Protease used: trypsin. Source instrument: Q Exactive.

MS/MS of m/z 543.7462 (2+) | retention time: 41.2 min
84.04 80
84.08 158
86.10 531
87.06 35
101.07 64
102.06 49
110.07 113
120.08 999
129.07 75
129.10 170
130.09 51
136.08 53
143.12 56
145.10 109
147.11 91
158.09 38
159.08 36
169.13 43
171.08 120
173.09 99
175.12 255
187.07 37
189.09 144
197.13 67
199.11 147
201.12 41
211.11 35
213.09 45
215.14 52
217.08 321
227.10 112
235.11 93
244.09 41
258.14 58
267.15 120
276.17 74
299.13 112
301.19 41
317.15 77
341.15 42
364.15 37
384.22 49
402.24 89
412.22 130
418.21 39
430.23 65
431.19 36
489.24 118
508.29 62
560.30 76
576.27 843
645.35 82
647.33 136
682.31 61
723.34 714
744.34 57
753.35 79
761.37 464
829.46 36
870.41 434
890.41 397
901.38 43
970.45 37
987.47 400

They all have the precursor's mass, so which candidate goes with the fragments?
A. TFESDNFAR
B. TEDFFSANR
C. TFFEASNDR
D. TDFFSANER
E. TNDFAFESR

Choose D, TDFFSANER. Series b and y, matched ions: 1 for A, 1 for B, 1 for C, 8 for D and 1 for E.

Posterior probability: 0.99
Annotated peaks:
  84.04 imm. E-H2O
  87.06 imm. N
  102.06 imm. E
  120.08 imm. F
  158.09 y1-NH3
  159.08 internal SA
  175.12 y1
  189.09 a2
  217.08 b2
  235.11 internal FS
  244.09 internal NE
  364.15 b3
  418.21 y3
  489.24 y4
  576.27 y5
  723.34 y6
  870.41 y7